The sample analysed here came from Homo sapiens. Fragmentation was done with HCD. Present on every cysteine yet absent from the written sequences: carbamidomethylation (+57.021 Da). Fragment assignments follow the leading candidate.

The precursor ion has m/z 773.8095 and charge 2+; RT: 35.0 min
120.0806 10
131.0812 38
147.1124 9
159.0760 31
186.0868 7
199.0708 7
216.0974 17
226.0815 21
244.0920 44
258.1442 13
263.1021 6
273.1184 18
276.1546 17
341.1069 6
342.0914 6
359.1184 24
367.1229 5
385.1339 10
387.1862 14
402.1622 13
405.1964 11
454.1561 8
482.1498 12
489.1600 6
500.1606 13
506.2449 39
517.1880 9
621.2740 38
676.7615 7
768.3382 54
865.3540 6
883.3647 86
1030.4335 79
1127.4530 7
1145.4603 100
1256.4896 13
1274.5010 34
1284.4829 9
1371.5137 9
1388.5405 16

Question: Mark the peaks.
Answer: 120.0806 [immonium F]; 131.0812 [a2]; 147.1124 [y1]; 159.0760 [b2]; 186.0868 [internal AN]; 216.0974 [internal NE-CO]; 226.0815 [internal NE-H2O]; 244.0920 [internal NE]; 258.1442 [y2-H2O]; 263.1021 [internal DF]; 273.1184 [b3]; 276.1546 [y2]; 341.1069 [internal NED-H2O]; 359.1184 [internal NED]; 385.1339 [b4-NH3]; 387.1862 [y3-H2O]; 402.1622 [b4]; 405.1964 [y3]; 500.1606 [b5-NH3]; 506.2449 [y4]; 517.1880 [b5]; 621.2740 [y5]; 768.3382 [y6]; 865.3540 [y7-H2O]; 883.3647 [y7]; 1030.4335 [y8]; 1127.4530 [y9-H2O]; 1145.4603 [y9]; 1256.4896 [y10-H2O]; 1274.5010 [y10]; 1371.5137 [y11-NH3]; 1388.5405 [y11]

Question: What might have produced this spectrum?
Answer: SANEDFDFDTEEK [confident, 99%]

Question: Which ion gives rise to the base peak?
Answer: m/z 1145.4603 is identified as y9, representing the last 9 residues (DFDFDTEEK), charge 1+.

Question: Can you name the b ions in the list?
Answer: b2, b3, b4 and b5.

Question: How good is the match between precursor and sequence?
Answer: By calculation the m/z is 773.8126, which means an error of -4.0 ppm.